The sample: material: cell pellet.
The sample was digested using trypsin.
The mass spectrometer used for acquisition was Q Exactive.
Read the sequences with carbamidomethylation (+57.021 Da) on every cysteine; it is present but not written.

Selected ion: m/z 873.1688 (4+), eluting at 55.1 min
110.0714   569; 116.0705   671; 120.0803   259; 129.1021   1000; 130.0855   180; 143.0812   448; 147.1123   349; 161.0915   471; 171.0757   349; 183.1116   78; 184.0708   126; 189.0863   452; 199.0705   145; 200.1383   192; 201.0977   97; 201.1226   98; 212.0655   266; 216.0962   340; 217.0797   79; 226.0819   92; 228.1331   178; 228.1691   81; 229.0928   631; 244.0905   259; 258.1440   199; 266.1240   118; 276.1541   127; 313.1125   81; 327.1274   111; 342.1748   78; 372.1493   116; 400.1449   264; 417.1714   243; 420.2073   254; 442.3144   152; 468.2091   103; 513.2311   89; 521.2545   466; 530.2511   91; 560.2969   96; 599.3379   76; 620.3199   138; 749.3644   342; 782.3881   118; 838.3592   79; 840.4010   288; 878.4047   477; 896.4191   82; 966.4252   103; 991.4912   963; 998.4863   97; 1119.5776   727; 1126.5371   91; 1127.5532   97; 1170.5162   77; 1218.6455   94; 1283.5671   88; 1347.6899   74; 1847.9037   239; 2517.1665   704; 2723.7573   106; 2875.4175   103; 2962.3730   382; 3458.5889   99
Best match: STNNINETVHQEQFGLNTDEVKLEEVTGSEK - secure
Calculated mass: 3488.6543 Da | Precursor error: -2.4 ppm | Explained intensity: 72% | Cleavages seen: 17 of 30 | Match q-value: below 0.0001 | Protein match: Protein HflC (HMPREF9195_02292, A0AA87NSV3) | Residues: 148-178 | Observed mass: 3488.646 Da
Fragment matches: 110.0714: H immonium, 120.0803: F immonium, 129.1021: y1-H2O, 130.0855: y1-NH3, 147.1123: y1, 161.0915: a2, 171.0757: b2-H2O, 183.1116: int TV-H2O, 189.0863: b2, 199.0705: int TD-H2O, 200.1383: int NI-CO, 201.0977: int NN-CO, 201.1226: int TV, 216.0962: int TN, 217.0797: int TD, 226.0819: int NE-H2O, 228.1331: int NI, 228.1691: int VK, 229.0928: int NN, 244.0905: int NE, 258.1440: y2-H2O, 266.1240: int HQ, 276.1541: y2, 342.1748: int NNI, 400.1449: b4-NH3, 417.1714: b4, 420.2073: y4, 513.2311: b5-NH3, 521.2545: y5, 530.2511: b5, 560.2969: y10++, 620.3199: y6, 749.3644: y7, 782.3881: y14++, 878.4047: y8, 991.4912: y9, 1119.5776: y10, 1126.5371: y20++, 1218.6455: y11, 1347.6899: y12, 1847.9037: y17